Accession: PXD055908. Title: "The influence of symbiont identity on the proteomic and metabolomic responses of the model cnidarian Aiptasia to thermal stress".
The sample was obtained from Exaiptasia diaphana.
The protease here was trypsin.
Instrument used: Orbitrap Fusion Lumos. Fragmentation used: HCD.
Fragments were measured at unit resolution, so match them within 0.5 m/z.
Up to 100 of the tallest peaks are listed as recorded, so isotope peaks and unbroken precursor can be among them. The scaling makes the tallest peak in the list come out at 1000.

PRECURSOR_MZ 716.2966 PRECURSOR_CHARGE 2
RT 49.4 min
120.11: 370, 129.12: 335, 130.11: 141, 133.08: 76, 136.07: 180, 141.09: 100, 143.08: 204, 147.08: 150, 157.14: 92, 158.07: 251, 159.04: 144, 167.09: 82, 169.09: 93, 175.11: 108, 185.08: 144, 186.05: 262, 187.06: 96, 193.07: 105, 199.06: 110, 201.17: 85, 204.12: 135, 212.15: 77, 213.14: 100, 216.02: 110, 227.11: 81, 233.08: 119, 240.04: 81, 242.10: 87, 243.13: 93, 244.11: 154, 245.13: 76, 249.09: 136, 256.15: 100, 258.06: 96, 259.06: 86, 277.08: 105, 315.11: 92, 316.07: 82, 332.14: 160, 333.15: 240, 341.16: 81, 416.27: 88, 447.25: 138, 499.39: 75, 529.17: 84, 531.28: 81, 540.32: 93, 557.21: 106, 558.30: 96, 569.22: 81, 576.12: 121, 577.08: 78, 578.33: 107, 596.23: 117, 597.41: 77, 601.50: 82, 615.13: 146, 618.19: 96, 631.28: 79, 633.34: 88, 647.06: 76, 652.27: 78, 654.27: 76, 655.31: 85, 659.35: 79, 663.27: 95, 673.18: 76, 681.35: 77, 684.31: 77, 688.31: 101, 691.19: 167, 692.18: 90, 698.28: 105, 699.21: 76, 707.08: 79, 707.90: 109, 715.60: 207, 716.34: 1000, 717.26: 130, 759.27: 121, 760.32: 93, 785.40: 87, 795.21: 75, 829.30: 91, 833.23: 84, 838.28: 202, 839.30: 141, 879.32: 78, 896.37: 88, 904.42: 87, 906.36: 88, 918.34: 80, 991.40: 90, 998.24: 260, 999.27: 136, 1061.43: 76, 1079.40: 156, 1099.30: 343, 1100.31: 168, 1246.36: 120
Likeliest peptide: NAFTC[Carbamidomethyl]FDEDGAGK, probability 99%
Share of listed intensity explained: 29%; Backbone bonds with an ion: 11 of 12; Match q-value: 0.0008; Protein match: EF-hand domain-containing protein (A0A913XCD3); Taxon: Exaiptasia diaphana; Observed mass: 1430.579 Da; Order taken from the database: G10-A11
Marked peaks: 147.08 is y1 | 204.12 is y2 | 332.14 is y4 | 447.25 is y5 | 576.12 is y6 | 691.19 is y7 | 838.28 is y8 | 998.24 is y9 | 1099.30 is y10 | 1246.36 is y11 | 659.35 is y12^2+ | 186.05 is b2 | 333.15 is b3 | 258.06 is y3-17 | 673.18 is y7-18 | 169.09 is b2-17 | 158.07 is a2 | 315.11 is b3-18 or y4-17 | 120.11 is immonium F | 692.18 is y7 isotope | 839.30 is y8 isotope | 999.27 is y9 isotope